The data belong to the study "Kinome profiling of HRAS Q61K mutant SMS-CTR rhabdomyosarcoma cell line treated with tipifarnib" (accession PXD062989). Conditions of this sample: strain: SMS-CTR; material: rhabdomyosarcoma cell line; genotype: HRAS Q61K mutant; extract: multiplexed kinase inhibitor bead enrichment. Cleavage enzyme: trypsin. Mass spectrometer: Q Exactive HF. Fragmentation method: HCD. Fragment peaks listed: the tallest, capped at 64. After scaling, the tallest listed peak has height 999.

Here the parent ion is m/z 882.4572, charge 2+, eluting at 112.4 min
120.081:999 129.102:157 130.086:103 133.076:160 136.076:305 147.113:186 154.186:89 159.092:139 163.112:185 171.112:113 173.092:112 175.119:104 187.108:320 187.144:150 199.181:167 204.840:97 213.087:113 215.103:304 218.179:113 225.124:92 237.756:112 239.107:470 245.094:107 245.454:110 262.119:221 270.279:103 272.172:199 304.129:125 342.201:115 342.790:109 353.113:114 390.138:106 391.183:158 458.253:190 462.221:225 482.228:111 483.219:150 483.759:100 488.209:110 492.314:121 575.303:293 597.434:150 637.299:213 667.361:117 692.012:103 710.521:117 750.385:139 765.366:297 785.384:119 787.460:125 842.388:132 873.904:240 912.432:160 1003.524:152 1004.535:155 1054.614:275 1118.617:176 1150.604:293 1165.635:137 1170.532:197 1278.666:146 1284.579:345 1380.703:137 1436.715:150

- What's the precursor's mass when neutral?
  The m/z less the proton mass (1.00728), all multiplied by 2, is 1762.900 Da.

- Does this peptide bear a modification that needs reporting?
  No, nothing to report.

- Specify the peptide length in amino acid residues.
  Residue count: 17.

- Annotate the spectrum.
  147.113 -> y1 +K, 391.183 -> y3 +ED, 462.221 -> y4 +A, 575.303 -> y5 +L, 787.460 -> y7 +VI, 1003.524 -> y9 +SE, 1150.604 -> y10 +F, 1278.666 -> y12 +GA, 1436.715 -> y14 +GT, 215.103 -> b2 +DV, 129.102 -> y1-H2O, 130.086 -> y1-NH3, 187.108 -> a2, 342.201 -> int EVI, 120.081 -> immonium F, 1004.535 -> y9 isotope

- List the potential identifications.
  DVLGTGAFSEVILAEDK
Conf.: 99%

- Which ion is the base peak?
  m/z 120.081: immonium F, the immonium ion of phenylalanine.

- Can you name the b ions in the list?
  b2.